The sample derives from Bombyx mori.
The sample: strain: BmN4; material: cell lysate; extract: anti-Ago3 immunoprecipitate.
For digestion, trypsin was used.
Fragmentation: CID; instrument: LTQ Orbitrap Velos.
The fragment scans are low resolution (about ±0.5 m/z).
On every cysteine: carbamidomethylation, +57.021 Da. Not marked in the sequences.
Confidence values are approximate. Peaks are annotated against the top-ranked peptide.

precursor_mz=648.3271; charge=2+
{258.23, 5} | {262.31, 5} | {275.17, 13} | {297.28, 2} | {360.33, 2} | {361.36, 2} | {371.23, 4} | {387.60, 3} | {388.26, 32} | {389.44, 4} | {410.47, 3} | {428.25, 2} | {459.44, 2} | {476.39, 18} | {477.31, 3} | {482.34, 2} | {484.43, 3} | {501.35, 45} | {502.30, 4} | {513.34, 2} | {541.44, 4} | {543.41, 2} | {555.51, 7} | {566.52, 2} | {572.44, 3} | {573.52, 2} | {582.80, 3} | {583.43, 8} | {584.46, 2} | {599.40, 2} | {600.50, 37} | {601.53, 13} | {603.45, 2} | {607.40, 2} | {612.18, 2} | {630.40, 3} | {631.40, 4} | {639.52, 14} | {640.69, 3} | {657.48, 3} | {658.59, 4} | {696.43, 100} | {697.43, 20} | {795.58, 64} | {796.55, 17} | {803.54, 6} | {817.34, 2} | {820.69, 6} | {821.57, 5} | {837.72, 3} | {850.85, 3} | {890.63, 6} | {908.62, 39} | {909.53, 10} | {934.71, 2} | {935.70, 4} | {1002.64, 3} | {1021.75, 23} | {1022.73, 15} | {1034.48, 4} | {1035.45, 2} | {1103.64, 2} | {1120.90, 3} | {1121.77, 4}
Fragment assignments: 258.23: b2-NH3, 262.31: y2, 275.17: b2, 360.33: a3, 361.36: y3, 371.23: b3-NH3, 388.26: b3, 389.44: b3 iso1, 476.39: y4, 477.31: y4 iso1, 484.43: b4-NH3, 501.35: b4, 502.30: b4 iso1, 572.44: a5, 583.43: b5-NH3, 584.46: b5-NH3 iso1, 600.50: b5, 601.53: b5 iso1, 657.48: b6, 696.43: y6, 697.43: y6 iso1, 795.58: y7, 796.55: y7 iso1, 803.54: b7-NH3, 820.69: b7, 890.63: y8-H2O, 908.62: y8, 909.53: y8 iso1, 935.70: b8, 1021.75: y9, 1022.73: y9 iso1, 1103.64: b10-H2O, 1121.77: b10
Peptide: NCLLVGYDVSR 99%
PTMs: only the fixed ones; Calculated mass: 1294.6340 Da; Precursor error: +4.4 ppm; Bond coverage: 9 of 10; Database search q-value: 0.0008; From protein: Exonuclease domain-containing protein (A0A8R1WJG4); Position in protein: 83-93; Organism: Bombyx mori